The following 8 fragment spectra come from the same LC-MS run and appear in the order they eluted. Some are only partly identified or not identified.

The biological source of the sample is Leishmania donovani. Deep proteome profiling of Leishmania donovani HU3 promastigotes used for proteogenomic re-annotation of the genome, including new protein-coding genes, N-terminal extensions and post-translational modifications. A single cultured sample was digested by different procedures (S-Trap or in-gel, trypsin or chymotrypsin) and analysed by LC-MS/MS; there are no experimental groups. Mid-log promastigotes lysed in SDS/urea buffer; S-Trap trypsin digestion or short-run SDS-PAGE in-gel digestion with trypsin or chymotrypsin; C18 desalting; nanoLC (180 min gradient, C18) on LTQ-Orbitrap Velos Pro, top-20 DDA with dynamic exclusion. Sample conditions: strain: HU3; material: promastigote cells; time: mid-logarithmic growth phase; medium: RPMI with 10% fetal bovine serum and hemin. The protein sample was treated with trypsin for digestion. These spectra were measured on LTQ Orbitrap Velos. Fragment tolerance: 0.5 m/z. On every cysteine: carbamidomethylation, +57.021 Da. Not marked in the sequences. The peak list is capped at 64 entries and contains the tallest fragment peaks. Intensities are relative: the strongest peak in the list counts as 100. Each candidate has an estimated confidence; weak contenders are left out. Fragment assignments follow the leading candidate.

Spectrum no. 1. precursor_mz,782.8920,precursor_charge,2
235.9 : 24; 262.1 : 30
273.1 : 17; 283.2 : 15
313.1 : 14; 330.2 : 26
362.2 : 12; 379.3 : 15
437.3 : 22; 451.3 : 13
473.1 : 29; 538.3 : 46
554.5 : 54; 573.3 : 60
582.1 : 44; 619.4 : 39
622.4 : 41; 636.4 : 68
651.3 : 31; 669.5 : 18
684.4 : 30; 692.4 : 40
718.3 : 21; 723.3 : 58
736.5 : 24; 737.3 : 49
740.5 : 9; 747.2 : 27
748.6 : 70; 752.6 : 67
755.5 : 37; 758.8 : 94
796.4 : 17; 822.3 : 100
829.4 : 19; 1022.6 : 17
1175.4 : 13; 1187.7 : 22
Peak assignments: none made
Plausible peptides: unknown

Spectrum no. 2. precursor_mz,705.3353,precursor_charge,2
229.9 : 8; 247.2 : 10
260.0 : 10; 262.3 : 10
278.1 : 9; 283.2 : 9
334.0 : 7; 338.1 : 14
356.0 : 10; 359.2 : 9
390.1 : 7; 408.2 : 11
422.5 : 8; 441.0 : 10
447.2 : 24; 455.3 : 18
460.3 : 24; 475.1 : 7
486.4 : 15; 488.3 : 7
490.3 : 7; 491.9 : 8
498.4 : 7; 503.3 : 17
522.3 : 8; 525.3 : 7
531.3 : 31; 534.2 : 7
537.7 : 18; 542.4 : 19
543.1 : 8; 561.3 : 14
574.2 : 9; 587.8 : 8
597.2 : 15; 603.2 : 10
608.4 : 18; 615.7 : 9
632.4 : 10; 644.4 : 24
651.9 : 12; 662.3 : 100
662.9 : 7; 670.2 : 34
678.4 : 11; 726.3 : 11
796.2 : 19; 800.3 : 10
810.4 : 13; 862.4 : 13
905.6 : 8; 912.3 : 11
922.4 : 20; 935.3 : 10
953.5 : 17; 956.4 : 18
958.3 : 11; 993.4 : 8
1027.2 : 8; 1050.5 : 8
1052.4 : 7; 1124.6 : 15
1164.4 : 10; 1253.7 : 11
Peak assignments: none made
Plausible peptides: unknown

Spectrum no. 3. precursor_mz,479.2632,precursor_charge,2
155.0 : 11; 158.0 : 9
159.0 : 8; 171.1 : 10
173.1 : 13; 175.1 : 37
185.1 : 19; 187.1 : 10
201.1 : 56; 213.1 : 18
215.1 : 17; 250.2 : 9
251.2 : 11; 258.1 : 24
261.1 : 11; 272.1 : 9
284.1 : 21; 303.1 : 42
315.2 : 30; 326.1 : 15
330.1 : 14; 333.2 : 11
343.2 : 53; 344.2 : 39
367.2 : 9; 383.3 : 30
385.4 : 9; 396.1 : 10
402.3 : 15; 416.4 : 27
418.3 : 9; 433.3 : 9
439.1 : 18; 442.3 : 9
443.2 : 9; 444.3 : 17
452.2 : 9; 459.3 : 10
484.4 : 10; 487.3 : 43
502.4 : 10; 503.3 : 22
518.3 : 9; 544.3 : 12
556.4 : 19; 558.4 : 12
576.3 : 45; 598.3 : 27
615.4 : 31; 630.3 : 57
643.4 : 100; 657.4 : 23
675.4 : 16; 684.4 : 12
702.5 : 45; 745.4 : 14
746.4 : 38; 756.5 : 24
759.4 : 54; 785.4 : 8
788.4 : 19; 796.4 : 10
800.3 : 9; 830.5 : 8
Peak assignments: y1 175.1 | b2-NH3 185.1 | b3 315.2 | y3 343.2 | b4 402.3 | y4 442.3 | y5 556.4 | b6 615.4 | y6 643.4 | y7 756.5
Plausible peptides:
1) NSLSNVPAR, probability 95%
PTMs: none
Backbone bonds with an ion: 6 of 8
Order taken from the database: N1-S2, P7-A8

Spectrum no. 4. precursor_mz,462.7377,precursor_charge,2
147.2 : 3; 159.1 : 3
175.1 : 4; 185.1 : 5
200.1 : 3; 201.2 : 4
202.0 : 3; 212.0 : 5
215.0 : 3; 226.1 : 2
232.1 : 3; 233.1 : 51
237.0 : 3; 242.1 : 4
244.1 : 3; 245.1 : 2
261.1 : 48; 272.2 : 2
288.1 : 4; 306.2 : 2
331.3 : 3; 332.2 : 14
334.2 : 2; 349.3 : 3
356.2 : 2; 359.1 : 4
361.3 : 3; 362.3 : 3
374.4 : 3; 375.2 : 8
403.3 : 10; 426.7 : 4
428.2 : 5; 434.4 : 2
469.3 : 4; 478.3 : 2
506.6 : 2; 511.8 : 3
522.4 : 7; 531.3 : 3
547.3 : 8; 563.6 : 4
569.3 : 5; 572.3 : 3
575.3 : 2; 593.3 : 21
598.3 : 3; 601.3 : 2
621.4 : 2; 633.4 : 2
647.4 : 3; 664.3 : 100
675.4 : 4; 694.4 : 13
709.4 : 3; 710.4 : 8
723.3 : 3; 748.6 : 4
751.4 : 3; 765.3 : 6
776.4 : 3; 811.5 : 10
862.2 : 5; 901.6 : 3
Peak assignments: y1 175.1 | a2 233.1 | b2 261.1 | y2 306.2 | b3 332.2 | b4 403.3 | y5-H2O 575.3 | y5 593.3 | b6-H2O 601.3 | y6 664.3 | y7 811.5
Plausible peptides:
1) LFAASEMR, probability 65%
2) LFAACNTK, probability 25%
Different peptides fit this precursor.

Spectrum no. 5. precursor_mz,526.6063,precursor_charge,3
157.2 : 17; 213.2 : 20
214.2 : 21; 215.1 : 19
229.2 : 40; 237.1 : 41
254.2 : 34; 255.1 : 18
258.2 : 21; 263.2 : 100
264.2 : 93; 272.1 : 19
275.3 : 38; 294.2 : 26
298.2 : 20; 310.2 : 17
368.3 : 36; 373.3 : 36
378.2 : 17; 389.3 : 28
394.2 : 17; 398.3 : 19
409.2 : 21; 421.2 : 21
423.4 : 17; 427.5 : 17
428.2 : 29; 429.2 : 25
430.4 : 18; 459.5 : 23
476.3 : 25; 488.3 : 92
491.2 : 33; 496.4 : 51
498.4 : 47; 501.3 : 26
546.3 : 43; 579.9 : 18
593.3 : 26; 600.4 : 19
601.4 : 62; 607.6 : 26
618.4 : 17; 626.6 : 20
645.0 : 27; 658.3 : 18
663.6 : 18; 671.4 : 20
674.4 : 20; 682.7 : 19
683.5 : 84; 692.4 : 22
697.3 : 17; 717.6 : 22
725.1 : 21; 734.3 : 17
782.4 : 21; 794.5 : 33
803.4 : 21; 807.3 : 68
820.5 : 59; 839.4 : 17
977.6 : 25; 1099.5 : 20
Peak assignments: none made
Plausible peptides: no peptide assigned

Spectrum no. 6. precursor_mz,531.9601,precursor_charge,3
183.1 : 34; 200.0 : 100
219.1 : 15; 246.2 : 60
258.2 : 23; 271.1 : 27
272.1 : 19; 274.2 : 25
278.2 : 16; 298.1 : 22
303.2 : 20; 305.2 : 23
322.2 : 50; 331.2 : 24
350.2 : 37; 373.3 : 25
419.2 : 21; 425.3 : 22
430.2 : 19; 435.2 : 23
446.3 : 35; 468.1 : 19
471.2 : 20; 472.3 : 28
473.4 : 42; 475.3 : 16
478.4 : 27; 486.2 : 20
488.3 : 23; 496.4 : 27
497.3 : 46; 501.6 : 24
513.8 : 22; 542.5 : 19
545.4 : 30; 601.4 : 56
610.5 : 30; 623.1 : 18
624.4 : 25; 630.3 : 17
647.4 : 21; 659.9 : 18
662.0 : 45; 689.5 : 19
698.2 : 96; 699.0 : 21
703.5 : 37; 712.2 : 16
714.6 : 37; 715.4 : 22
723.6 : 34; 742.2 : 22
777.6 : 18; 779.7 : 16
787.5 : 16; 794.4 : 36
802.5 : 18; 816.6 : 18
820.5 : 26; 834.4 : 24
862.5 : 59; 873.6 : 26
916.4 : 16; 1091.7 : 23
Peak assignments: b2 200.0 | b3 271.1 | y2 303.2 | y4 473.4 | b9-H2O 2+ 488.3 | b9 2+ 497.3 | y5 601.4 | b6 630.3 | y12 2+ 698.2 | y6 714.6
Plausible peptides:
1) AQAVEMHIIQAVQR, probability 90%
PTMs: none
Backbone bonds with an ion: 7 of 13
Protein: Double-stranded DNA-binding domain containing protein, putative (CGC20_13130, A0A3S7X1M4)
Organism: Leishmania donovani
Order taken from the database: A1-Q2, V4-M6, H7-I8, A11-V12, Q13-R14

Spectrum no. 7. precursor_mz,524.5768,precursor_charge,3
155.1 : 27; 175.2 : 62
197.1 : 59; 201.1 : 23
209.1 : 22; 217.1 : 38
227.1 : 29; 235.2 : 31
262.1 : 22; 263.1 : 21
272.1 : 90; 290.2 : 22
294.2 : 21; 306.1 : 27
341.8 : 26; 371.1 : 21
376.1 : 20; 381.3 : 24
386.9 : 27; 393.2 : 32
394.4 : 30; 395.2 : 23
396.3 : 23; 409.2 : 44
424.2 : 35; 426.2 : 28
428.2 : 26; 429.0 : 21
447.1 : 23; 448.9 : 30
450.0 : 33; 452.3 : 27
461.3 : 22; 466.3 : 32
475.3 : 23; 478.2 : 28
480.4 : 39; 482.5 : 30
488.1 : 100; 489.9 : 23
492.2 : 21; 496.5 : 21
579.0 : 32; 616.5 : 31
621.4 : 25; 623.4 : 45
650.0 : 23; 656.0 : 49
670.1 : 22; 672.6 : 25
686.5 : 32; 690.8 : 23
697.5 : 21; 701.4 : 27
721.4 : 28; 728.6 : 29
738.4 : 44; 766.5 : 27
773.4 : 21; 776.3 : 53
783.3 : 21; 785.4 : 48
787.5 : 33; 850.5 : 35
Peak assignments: none made
Plausible peptides: no peptide assigned

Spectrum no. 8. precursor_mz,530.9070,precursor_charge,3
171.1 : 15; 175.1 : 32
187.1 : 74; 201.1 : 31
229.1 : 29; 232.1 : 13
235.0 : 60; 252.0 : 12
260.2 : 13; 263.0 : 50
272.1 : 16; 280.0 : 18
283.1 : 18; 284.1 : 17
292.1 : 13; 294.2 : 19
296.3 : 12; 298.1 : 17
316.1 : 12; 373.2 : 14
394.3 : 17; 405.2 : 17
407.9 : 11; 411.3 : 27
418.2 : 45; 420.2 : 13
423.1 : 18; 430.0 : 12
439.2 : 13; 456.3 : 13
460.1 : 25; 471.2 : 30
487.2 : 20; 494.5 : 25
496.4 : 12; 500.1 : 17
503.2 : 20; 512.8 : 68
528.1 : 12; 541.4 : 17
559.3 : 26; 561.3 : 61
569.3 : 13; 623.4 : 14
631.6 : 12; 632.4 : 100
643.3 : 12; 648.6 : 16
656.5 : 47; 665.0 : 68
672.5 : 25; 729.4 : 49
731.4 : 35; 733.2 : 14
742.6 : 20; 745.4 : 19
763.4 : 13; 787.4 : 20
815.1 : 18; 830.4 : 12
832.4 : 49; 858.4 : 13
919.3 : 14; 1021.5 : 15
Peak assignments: a2 235.0 | b2 263.0 | b3-H2O 405.2 | b3 423.1 | y7 2+ 430.0 | b7 2+ 460.1 | y4-H2O 541.4 | y4 559.3 | y10 2+ 665.0 | y5 672.5 | y6 729.4 | b5 733.2 | y7 858.4 | b7 919.3 | y8 1021.5
Plausible peptides:
1) MMCFYEGLQFHK, probability 95%
PTMs: only the fixed ones
Backbone bonds with an ion: 7 of 11
Protein: Ubiquinol-cytochrome C reductase complex 14kD subunit family protein (CGC20_0885, A0A3S7X8N8)
Organism: Leishmania donovani
Order taken from the database: Q9-K12